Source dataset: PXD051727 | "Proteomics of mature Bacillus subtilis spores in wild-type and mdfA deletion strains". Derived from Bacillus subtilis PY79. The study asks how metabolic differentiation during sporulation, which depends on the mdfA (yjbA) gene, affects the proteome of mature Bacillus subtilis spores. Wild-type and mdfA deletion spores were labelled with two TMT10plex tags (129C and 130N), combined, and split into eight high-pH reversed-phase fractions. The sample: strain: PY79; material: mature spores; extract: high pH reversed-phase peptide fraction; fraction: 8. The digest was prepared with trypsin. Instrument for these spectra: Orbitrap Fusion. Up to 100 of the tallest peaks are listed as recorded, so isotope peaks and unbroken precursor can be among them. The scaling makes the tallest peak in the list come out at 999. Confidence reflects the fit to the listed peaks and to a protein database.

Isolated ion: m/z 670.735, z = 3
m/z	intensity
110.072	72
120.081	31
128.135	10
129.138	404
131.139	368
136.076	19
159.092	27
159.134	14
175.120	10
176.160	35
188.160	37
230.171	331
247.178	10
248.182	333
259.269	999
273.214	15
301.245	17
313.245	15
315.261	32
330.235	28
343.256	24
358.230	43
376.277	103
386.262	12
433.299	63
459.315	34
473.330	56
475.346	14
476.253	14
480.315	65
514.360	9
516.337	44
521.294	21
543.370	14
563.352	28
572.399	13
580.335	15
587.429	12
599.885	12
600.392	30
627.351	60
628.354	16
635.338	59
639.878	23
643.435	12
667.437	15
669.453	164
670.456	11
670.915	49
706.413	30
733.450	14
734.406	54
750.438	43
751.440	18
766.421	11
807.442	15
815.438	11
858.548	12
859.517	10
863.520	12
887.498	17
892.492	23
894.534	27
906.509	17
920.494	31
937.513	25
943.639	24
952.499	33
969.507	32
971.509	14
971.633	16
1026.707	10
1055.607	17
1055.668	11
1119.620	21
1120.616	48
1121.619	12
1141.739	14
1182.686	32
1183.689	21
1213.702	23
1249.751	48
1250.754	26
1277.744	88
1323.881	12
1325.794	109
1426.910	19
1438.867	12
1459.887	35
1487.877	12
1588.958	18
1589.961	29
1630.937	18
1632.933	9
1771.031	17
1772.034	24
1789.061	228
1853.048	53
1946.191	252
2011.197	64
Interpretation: [TMT6plex]-QYNVWK[TMT6plex]PLM[Oxidation]K[TMT6plex] [probable]
Modifications: a TMT 6/10/11-plex tag on the N-terminus, a TMT 6/10/11-plex tag on K6, oxidation on M9 and a TMT 6/10/11-plex tag on K10 | Chemical formula: C86[13C]12H155N18[15N]3O21S | Calculated mass: 2009.1741 Da | Intensity explained: 37% | Bond coverage: 8 of 9
Fragment annotation: 128.135 (tag reporter), 129.138 (tag reporter), 131.139 (tag reporter), 136.076 (imm. Y), 159.092 (imm. W), 230.171 (tag ion), 330.235 (a1), 358.230 (b1), 376.277 (y1), 459.315 (y2-CH4SO), 521.294 (b2), 572.399 (y3-CH4SO), 635.338 (b3), 669.453 (y4-CH4SO), 670.456 (y4-CH4SO iso1), 706.413 (a4), 733.450 (y4), 734.406 (b4), 892.492 (a5), 920.494 (b5), 1026.707 (y5-CH4SO), 1249.751 (a6), 1250.754 (a6 iso1), 1277.744 (b6), 1459.887 (a8), 1487.877 (b8), 1588.958 (y9-CH4SO), 1589.961 (y9-CH4SO iso1)